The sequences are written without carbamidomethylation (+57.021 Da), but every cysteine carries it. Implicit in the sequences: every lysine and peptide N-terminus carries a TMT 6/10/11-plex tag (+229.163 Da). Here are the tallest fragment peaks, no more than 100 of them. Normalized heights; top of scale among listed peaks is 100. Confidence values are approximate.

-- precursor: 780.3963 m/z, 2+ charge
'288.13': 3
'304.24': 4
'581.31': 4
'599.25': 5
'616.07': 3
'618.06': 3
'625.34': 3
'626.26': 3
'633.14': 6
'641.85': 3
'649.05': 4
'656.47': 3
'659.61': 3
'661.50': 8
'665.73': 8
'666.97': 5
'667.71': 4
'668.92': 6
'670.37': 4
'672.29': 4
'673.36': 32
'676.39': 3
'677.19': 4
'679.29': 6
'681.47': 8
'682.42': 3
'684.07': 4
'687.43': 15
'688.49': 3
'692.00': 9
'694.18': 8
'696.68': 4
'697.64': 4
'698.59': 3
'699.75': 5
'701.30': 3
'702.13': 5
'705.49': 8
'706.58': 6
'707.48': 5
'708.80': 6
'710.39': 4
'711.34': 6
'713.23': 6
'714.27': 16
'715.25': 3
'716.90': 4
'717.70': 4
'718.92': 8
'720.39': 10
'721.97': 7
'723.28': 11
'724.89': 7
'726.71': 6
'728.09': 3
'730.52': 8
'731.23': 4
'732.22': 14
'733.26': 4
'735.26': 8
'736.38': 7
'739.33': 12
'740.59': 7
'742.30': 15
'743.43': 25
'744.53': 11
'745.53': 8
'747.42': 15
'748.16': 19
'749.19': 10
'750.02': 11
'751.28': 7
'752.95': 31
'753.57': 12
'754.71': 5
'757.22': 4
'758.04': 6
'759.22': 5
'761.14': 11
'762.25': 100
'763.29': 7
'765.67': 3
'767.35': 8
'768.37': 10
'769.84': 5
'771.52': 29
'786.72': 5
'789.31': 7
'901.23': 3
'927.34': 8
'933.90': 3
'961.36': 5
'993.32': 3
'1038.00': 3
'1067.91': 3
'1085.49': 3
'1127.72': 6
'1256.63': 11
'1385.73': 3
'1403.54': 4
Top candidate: AGLQAQEAEEER
Match probability: 95%
Modified residues: only the fixed ones; Calculated mass: 1558.7790 Da; Precursor error: -0.6 ppm; Bonds covered: 6 of 11; Taxon: Rattus norvegicus; Precursor neutral mass: 1558.778 Da
Peak labels: y2+ = 304.24; b4-H2O+ = 581.31; b4+ = 599.25; y5+ = 633.14; b5+ = 670.37; y6+ = 762.25; y6+ M+1 = 763.29; precursor-H2O++ = 771.52; b7+ = 927.34; y8+ = 961.36; b10+ = 1256.63; b11+ = 1385.73

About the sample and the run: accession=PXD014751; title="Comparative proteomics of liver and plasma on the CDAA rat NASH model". In terms of species, the sample is from Rattus norvegicus. Sample conditions: strain: Han Wistar (RjHan:WI); time: 12 weeks on diet; diet: CDAA and CSAA animals mixed in one TMT plex. Peptides were generated by digestion with trypsin. Data were collected with CID fragmentation on Orbitrap Fusion Lumos. Fragment m/z values are accurate only to about 0.5.